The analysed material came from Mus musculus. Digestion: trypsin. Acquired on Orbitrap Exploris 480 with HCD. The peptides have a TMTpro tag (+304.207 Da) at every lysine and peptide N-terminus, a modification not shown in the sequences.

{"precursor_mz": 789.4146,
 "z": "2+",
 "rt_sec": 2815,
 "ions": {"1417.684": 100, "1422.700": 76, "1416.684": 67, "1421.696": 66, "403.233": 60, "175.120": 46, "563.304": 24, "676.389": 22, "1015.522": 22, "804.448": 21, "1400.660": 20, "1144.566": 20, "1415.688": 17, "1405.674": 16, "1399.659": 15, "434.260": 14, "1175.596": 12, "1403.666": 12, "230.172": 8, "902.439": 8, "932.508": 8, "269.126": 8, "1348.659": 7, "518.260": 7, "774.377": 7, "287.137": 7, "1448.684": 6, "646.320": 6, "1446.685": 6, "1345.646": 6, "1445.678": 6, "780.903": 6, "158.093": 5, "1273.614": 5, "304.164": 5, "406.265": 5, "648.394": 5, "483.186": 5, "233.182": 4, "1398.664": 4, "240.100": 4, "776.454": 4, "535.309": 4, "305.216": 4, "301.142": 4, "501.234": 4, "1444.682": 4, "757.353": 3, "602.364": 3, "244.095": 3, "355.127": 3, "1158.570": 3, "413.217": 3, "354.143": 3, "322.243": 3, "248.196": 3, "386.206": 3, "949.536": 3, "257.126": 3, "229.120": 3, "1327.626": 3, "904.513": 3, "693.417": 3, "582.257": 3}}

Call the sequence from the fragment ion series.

Given a precursor m/z of 789.4146 and a charge of 2+, the neutral mass equals 1576.815 Da.

y-ion ladder, read starting at the C-terminus, from H2O plus a proton (19.018):
y1 175.120: +156.102 = R
y2 304.164: +129.044 = E
y3 403.233: +99.069 = V
y4 518.260: +115.027 = D
y5 646.320: +128.060 = Q
y6 774.377: +128.057 = Q
y7 902.439: +128.062 = Q
y8 1015.522: +113.083 = L/I
y9 1144.566: +129.044 = E
What remains between the final y ion and the whole peptide (MH+)? 433.26 = E with the terminal +304.21

b ladder as read from the N-terminus, with a proton (1.007) as the base:
b1 434.260: +433.253 = E with the terminal +304.21
b2 563.304: +129.044 = E
b3 676.389: +113.085 = L/I
b4 804.448: +128.059 = Q
b5 932.508: +128.060 = Q
b7 1175.596: +243.088 = a gap that could be D + Q, or E + N, or G + W
From the last b ion to the whole peptide (MH+, less water): 384.22 = unidentified residues

Spectrum assigned to EELQQQDVER (calc. 1576.802 Da). Caveat: nothing in these steps tells L from I.

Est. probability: 99%
Peak labels: 175.120 is y1 +R, 304.164 is y2 +E, 403.233 is y3 +V, 518.260 is y4 +D, 646.320 is y5 +Q, 774.377 is y6 +Q, 902.439 is y7 +Q, 1015.522 is y8 +L, 1144.566 is y9 +E, 434.260 is b1 +E, 563.304 is b2 +E, 676.389 is b3 +L, 804.448 is b4 +Q, 932.508 is b5 +Q, 1175.596 is b7 +QD, 158.093 is y1-NH3, 287.137 is y2-NH3, 386.206 is y3-NH3, 501.234 is y4-NH3, 757.353 is y6-NH3, 1158.570 is b7-NH3, 406.265 is a1, 535.309 is a2, 648.394 is a3, 776.454 is a4, 904.513 is a5, 780.903 is precursor-NH3 2+, 305.216 is tag ion